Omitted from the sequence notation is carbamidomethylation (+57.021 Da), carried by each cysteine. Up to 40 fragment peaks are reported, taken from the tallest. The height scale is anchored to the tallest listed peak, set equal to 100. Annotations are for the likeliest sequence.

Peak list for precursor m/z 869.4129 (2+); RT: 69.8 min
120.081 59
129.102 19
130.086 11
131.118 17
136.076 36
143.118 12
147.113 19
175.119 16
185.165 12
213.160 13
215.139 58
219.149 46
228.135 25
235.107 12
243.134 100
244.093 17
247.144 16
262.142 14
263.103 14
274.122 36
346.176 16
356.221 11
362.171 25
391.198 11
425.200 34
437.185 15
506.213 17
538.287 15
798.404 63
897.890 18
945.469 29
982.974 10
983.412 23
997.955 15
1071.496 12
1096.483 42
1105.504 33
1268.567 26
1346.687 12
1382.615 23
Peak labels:
y1 +K	147.113
y2 +D	262.142
y3 +Y	425.200
y4 +I	538.287
y6 +PY	798.404
y7 +F	945.469
y8 +C	1105.504
y9 +Y	1268.567
y10 +N	1382.615
b2 +LE	243.134
b3 +I	356.221
y1-H2O	129.102
y1-NH3	130.086
a2	215.139
IN internal	228.135
INY internal	391.198
imm(F)	120.081
imm(Y)	136.076
Sequences that fit: {"LEINYCFPYIYDK": "very high"}
Monoisotopic mass: 1736.8120 Da
Error: -0.4 ppm
Share of listed intensity explained: 58%
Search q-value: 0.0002
Source protein: POTRA domain-containing protein (PSYICH_LOCUS14960, A0A9P0DDY3)
Protein positions: 438-450
Organism: Psylliodes chrysocephalus

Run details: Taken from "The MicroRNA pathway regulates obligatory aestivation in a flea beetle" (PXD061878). This one is from Psylliodes chrysocephalus. Experimental condition: material: whole body, adult females (pool of 4). Proteolytic enzyme: trypsin. The spectra come from Q Exactive, and fragmentation was by HCD.